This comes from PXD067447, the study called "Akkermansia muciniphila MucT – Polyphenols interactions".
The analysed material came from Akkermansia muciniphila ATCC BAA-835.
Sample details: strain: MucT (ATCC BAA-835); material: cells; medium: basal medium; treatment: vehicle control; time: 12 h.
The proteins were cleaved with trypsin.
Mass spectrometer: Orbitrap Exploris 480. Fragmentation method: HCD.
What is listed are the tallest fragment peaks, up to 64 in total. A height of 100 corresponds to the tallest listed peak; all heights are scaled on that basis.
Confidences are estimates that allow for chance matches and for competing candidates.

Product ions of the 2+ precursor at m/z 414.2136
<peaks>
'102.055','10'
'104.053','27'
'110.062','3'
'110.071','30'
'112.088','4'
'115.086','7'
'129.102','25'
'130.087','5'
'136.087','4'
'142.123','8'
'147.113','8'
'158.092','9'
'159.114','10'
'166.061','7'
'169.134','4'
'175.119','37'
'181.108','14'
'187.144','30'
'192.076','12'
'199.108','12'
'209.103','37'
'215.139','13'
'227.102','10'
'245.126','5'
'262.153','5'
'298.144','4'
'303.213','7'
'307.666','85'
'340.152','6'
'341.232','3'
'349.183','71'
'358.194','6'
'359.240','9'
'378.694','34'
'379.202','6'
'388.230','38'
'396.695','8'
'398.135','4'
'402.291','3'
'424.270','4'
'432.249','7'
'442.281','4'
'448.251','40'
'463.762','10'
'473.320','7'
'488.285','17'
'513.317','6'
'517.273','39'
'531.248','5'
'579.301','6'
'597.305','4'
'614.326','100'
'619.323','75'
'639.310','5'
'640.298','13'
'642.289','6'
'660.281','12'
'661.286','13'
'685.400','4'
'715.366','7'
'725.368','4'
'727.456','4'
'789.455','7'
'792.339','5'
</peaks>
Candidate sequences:
1) AHMEALR [confident, 98%]
Elemental formula: C34H58N12O10S
Monoisotopic mass: 826.4120 Da
Precursor error: +0.8 ppm
Explained intensity: 30%
Cleavages seen: 5 of 6
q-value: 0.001
Species: Akkermansia muciniphila
Measured neutral mass: 826.413 Da
Residues whose order the peaks leave open: A5-L6
Peak labels: [(175.12, "y1"), (359.24, "y3"), (488.29, "y4"), (619.32, "y5"), (378.69, "y6++"), (209.10, "b2"), (158.09, "y1-NH3"), (181.11, "a2"), (102.06, "imm E"), (104.05, "imm M"), (110.07, "imm H"), (112.09, "imm R-NH3")]
Probably co-isolated: RLATATIHNTTAVKR, 4+, precursor 413.99. Ions: y2 303.21, b3 341.23, y4 473.32, b5 513.32, y7 789.46